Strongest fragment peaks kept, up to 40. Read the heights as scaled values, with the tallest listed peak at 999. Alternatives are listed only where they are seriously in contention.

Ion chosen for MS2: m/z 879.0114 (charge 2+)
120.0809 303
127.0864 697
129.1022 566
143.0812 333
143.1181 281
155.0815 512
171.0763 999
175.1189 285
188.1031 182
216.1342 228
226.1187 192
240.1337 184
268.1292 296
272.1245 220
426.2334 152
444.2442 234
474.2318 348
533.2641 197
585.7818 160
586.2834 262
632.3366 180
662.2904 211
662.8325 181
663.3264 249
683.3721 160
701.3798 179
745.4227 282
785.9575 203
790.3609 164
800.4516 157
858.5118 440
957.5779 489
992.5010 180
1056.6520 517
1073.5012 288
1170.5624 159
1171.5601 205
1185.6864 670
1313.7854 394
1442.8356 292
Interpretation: VSKEKEVVLLVATEGR (99%)
Formula: C77H137N21O25
Monoisotopic mass: 1756.0094 Da
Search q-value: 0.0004
Source protein: Aggrecan core protein (ACAN, P16112)
Taxon: Homo sapiens
Precursor neutral mass: 1756.008 Da
Residues whose order the peaks leave open: V1-S2, A12-G15
Annotation:
120.0809 303 ?
127.0864 697 ?
129.1022 566 ?
143.0812 333 ?
143.1181 281 ?
155.0815 512 ?
171.0763 999 ?
175.1189 285 y1
188.1031 182 ?
216.1342 228 ?
226.1187 192 ?
240.1337 184 ?
268.1292 296 ?
272.1245 220 ?
426.2334 152 b4-H2O
444.2442 234 b4
474.2318 348 ?
533.2641 197 y5
585.7818 160 ?
586.2834 262 ?
632.3366 180 y6
662.2904 211 ?
662.8325 181 ?
663.3264 249 ?
683.3721 160 b6-H2O
701.3798 179 b6
745.4227 282 y7
785.9575 203 y14^2
790.3609 164 ?
800.4516 157 b7
858.5118 440 y8
957.5779 489 y9
992.5010 180 ?
1056.6520 517 y10
1073.5012 288 ?
1170.5624 159 ?
1171.5601 205 ?
1185.6864 670 y11
1313.7854 394 y12
1442.8356 292 y13

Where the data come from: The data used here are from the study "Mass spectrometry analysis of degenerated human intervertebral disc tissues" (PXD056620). Taxon: Homo sapiens. Conditions of this sample: material: intervertebral disc; clinical group: degenerative disc disease. Enzyme: trypsin. Fragmentation was carried out by HCD, with Q Exactive HF as the instrument.